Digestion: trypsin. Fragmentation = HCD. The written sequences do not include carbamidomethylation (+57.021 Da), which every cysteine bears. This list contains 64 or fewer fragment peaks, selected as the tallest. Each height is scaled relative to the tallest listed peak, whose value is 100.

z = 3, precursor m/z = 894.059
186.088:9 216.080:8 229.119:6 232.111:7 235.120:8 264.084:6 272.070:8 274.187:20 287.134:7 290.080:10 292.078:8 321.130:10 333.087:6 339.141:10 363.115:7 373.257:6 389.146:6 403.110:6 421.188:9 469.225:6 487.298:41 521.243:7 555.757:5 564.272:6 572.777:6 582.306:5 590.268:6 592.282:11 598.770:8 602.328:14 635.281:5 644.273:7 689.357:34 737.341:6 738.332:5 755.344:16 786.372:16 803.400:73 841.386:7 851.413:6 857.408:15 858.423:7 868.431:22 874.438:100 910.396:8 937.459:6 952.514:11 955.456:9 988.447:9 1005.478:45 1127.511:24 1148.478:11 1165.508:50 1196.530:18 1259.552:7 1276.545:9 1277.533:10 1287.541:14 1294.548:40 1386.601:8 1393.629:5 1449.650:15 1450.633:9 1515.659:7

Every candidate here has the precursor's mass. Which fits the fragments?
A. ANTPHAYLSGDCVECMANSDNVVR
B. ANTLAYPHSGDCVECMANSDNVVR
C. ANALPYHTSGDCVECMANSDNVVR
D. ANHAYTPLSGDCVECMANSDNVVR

It is A, ANTPHAYLSGDCVECMANSDNVVR.

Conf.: 99%
Assigned peaks: 186.088 b2; 229.119 internal VE; 235.120 internal PH; 264.084 internal CM-CO; 272.070 internal EC-H2O; 274.187 y2; 287.134 b3; 290.080 internal EC; 292.078 internal CM; 333.087 internal GDC; 363.115 internal CMA; 373.257 y3; 389.146 internal CVE; 469.225 b9-H2O^2; 487.298 y4; 521.243 b5; 582.306 internal PHAYL; 592.282 b6; 602.328 y5; 644.273 b12^2; 689.357 y6; 737.341 b7-H2O; 755.344 b7; 786.372 y7-NH3; 803.400 y7; 851.413 b8-NH3; 857.408 y8-NH3; 868.431 b8; 874.438 y8; 937.459 b9-H2O; 955.456 b9; 988.447 y9-NH3; 1005.478 y9; 1127.511 b11; 1148.478 y10-NH3; 1165.508 y10; 1259.552 a12; 1276.545 y11-H2O; 1277.533 y11-NH3; 1287.541 b12; 1294.548 y11; 1386.601 b13; 1393.629 y12; 1515.659 b14